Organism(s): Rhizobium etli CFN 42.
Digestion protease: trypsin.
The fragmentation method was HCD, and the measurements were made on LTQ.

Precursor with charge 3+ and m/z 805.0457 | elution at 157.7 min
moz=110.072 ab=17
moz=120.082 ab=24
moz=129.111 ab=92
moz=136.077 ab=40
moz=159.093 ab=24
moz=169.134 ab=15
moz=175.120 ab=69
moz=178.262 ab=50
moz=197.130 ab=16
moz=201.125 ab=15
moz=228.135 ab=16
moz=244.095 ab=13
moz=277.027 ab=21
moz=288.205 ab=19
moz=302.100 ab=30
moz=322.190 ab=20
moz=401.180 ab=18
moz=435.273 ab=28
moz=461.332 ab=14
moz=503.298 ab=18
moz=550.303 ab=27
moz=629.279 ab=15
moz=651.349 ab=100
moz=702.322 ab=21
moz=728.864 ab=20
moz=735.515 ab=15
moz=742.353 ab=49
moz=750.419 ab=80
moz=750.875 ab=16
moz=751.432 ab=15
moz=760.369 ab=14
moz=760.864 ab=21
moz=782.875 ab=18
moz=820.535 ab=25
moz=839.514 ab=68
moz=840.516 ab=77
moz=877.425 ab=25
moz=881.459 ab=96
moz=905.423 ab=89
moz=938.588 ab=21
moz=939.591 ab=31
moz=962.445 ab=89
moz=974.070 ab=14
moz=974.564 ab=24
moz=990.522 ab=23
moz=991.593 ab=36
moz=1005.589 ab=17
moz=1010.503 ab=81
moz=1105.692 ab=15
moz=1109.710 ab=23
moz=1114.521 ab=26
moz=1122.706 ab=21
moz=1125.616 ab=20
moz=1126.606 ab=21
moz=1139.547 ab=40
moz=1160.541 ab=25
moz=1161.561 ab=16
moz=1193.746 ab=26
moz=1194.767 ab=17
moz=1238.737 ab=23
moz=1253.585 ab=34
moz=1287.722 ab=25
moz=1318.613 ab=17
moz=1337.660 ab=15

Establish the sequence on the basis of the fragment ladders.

The precursor appears at m/z 805.0457 with charge 3+; its neutral mass is 2412.115 Da.

Reading the y ions from the C-terminus, with water plus a proton (19.018) as the start:
y1 175.120: +156.102 = R
y2 322.190: +147.070 = F
y3 435.273: +113.083 = L/I
y4 550.303: +115.030 = D
y5 651.349: +101.046 = T
y6 750.419: +99.070 = V
y7 881.459: +131.040 = M
y8 1010.503: +129.044 = E
y9 1139.547: +129.044 = E
y10 1253.585: +114.038 = N
Gap between the last y ion and the whole peptide (MH+): 1159.54 = residues left unassigned

b ladder (N-terminus first), start = proton (1.007):
b ion 401.180: +400.173 = residues left unassigned
b ion 629.279: +228.099 = possibly D + L/I, or E + V, or M + P, or N + N
b ion 742.353: +113.074 = L/I
b ion 905.423: +163.070 = Y
b ion 962.445: +57.022 = G
b ion 1160.541: +198.096 = possibly P + T

Putting the steps together: [400.173 Da][228.099 Da]LYG[198.096 Da]NEEMVTDLFR. This is not a full sequence. Any L could be I.

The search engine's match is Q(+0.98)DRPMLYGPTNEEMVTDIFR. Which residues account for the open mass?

The gap of 400.173 is Q(+0.98)DR, calculated 400.171.
The gap of 228.099 is PM, calculated 228.093.
The gap of 198.096 is PT, calculated 198.100.
Total: 2412.109 Da calculated, 2412.115 Da from the precursor.

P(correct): 0.95
Peak labels: y1+ at 175.120 | y2+ at 322.190 | y3+ at 435.273 | y4+ at 550.303 | y5+ at 651.349 | y6+ at 750.419 | y7+ at 881.459 | y8+ at 1010.503 | y9+ at 1139.547 | y10+ at 1253.585 | b3+ at 401.180 | b5+ at 629.279 | b6+ at 742.353 | b7+ at 905.423 | b8+ at 962.445 | b10+ at 1160.541 | b12++ at 702.322 | a7+ at 877.425 | int. VT at 201.125 | int. NE at 244.095 | Imm-F at 120.082 | Imm-Y at 136.077